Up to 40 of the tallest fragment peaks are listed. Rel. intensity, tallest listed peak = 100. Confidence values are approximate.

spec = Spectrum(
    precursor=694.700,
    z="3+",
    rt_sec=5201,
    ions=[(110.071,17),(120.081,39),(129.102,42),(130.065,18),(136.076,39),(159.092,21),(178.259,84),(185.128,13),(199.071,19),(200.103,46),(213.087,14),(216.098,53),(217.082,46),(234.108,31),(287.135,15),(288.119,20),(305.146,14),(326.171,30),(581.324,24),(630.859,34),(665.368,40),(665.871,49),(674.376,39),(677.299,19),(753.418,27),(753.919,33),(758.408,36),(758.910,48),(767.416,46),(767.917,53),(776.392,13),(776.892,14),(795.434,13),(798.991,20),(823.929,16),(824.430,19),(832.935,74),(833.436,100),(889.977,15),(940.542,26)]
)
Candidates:
* LPDPKNVHIFVSWMIAQS	0.99
Mods: none | Molecular formula: C97H148N24O25S | Theoretical neutral mass: 2081.0768 Da | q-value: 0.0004 | Protein match: ADP/ATP translocase 1 (SLC25A4, P12235) | Residues: 202-219 | Taxon: Homo sapiens
Fragment annotation: 234.108 y(2) | 305.146 y(3) | 326.171 b(3) | 665.368 b(6) | 581.324 b(10)^2+ | 630.859 b(11)^2+ | 674.376 b(12)^2+ | 767.416 b(13)^2+ | 832.935 b(14)^2+ | 216.098 y(2)-18 | 217.082 y(2)-17 | 287.135 y(3)-18 | 288.119 y(3)-17 | 758.408 b(13)-18^2+ | 823.929 b(14)-18^2+ | 185.128 int(IA) | 200.103 int(AQ) | 213.087 int(PD) | 110.071 imm H | 120.081 imm F | 159.092 imm W | 758.910 b(13)-18^2+ M+1 | 767.917 b(13)^2+ M+1 | 824.430 b(14)-18^2+ M+1 | 833.436 b(14)^2+ M+1

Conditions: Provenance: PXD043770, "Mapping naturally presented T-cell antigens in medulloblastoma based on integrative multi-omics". The sample was sourced from Homo sapiens. Sample conditions: material: brain tumor tissue; clinical group: medulloblastoma; extract: HLA class II immunoprecipitation (Tü39 and L243). Protease treatment was omitted before the peptides were measured. How were the spectra acquired? On Orbitrap Fusion Lumos, using HCD.